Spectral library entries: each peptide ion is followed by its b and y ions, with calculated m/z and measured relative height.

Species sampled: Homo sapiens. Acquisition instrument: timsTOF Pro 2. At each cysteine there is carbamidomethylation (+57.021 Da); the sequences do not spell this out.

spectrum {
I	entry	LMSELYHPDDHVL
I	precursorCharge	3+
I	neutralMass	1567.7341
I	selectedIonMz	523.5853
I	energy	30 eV
245.132,"44" b2 / 368.229,"52" y3 / 416.701,"60" y7++ / 461.206,"59" b4 / 483.256,"22" y4
498.233,"12" y8++ / 554.775,"50" y9++ / 598.283,"34" y5 / 662.812,"100" y11++ / 695.336,"86" y6
719.327,"27" b12++ / 728.332,"52" y12++ / 832.395,"33" y7 / 995.458,"17" y8 / 1108.542,"42" y9
}

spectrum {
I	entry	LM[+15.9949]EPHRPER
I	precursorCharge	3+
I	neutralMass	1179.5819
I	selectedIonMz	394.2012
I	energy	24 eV
261.127,"16" b2 / 279.161,"14" y4++ / 347.691,"29" y5++ / 390.169,"19" b3 / 396.217,"100" y6++
401.214,"16" y3 / 460.738,"72" y7++ / 487.222,"14" b4 / 534.256,"43" y8++ / 557.315,"28" y4
624.281,"23" b5 / 694.374,"17" y5
}

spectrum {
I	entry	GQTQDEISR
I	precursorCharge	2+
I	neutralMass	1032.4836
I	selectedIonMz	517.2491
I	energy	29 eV
287.135,"100" b3 / 375.235,"100" y3 / 619.305,"93" y5 / 747.363,"72" y6 / 848.411,"81" y7
}

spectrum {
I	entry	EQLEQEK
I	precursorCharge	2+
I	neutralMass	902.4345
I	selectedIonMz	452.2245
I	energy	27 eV
258.108,"97" b2 / 276.155,"83" y2 / 371.193,"33" b3 / 404.214,"76" y3 / 500.235,"13" b4
533.257,"97" y4 / 646.341,"100" y5 / 774.399,"29" y6
}

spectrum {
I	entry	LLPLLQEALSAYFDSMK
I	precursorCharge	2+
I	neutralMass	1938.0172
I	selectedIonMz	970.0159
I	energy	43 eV
227.175,"100" b2 / 324.228,"52" b3 / 480.212,"17" y4 / 627.281,"76" y5 / 807.497,"48" b7
948.413,"62" y8 / 1061.497,"19" y9
}

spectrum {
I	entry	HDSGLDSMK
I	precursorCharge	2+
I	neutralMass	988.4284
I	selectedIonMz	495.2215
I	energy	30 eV
253.093,"71" b2 / 278.153,"39" y2 / 340.125,"68" b3 / 365.185,"100" y3 / 397.147,"55" b4
480.212,"78" y4 / 510.231,"45" b5 / 625.258,"55" b6 / 650.318,"10" y6 / 712.290,"56" b7
737.350,"41" y7 / 843.330,"21" b8 / 852.377,"40" y8
}

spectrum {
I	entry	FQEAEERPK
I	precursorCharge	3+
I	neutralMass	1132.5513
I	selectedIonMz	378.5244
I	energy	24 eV
200.637,"20" y3++ / 244.166,"20" y2 / 265.158,"18" y4++ / 276.134,"11" b2 / 329.680,"20" y5++
365.198,"16" y6++ / 400.267,"28" y3 / 405.177,"12" b3 / 429.719,"19" y7++ / 493.749,"18" y8++
494.230,"7" b8++ / 529.309,"100" y4 / 658.352,"80" y5 / 729.389,"57" y6 / 858.432,"16" y7
}

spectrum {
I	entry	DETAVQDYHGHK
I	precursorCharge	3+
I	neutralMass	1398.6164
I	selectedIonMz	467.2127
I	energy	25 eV
245.077,"45" b2 / 284.172,"16" y2 / 321.161,"29" y5++ / 341.193,"36" y3 / 346.124,"23" b3
378.675,"50" y6++ / 417.162,"11" b4 / 442.704,"47" y7++ / 478.252,"46" y4 / 492.238,"62" y8++
527.757,"42" y9++ / 578.281,"100" y10++ / 627.263,"16" b11++ / 641.315,"33" y5 / 756.342,"66" y6
884.401,"33" y7 / 983.469,"11" y8 / 1054.506,"12" y9
}

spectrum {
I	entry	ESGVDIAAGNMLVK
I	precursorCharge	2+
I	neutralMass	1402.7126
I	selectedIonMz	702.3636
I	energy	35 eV
217.082,"10" b2 / 246.181,"11" y2 / 274.103,"5" b3 / 359.265,"23" y3 / 373.172,"33" b4
488.199,"51" b5 / 490.306,"22" y4 / 601.283,"34" b6 / 604.349,"11" y5 / 661.370,"72" y6
672.320,"20" b7 / 732.407,"100" y7 / 743.357,"31" b8 / 800.378,"10" b9 / 803.444,"97" y8
914.421,"17" b10 / 916.528,"26" y9 / 1031.555,"34" y10 / 1045.462,"5" b11 / 1187.645,"5" y12
}

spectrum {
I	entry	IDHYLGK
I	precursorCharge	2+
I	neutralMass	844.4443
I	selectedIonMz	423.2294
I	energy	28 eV
204.134,"38" y2 / 317.218,"76" y3 / 366.177,"100" b3 / 480.282,"66" y4 / 529.241,"74" b4
617.341,"45" y5 / 642.325,"23" b5 / 699.346,"21" b6 / 732.367,"98" y6
}